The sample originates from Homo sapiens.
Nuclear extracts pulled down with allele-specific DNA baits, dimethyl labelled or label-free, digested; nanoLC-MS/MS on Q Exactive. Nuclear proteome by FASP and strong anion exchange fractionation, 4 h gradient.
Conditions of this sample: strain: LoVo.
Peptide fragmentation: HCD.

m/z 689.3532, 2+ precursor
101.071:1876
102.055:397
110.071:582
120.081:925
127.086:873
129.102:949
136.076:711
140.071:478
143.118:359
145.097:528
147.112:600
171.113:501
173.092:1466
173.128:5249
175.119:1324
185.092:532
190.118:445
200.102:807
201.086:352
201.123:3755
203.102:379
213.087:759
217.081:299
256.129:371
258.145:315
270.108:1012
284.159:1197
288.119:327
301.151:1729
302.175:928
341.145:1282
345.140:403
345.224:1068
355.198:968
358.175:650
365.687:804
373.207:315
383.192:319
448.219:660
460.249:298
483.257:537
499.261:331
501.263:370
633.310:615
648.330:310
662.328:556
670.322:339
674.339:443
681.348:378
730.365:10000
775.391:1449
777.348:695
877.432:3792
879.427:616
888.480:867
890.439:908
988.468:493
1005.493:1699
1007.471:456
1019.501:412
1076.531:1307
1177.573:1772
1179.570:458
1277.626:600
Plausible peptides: {"TVTAQFPGAC[Carbamidomethyl]GLR": "99%"}
Mods: carbamidomethylation on C10; Chemical formula: C59H96N18O18S; Monoisotopic mass: 1376.6871 Da; Error: +3.5 ppm; Cleavages seen: 8 of 12; Organism: Homo sapiens; Order not shown by the fragments: T1-V2, G8-C10, G11-L12
Peak identities:
mz,ion
175.119,y1
345.224,y3
633.310,y6
730.365,y7
365.687,y7²⁺
877.432,y8
1005.493,y9
1076.531,y10
1177.573,y11
201.123,b2
302.175,b3
373.207,b4
501.263,b5
648.330,b6
988.468,y9-NH3
284.159,b3-H2O
355.198,b4-H2O
483.257,b5-H2O
173.128,a2
143.118,internal-GL-CO
145.097,internal-TA-CO
171.113,internal-GL
173.092,internal-TA
200.102,internal-AQ
301.151,internal-TAQ
448.219,internal-TAQF
101.071,Imm-Q
120.081,Imm-F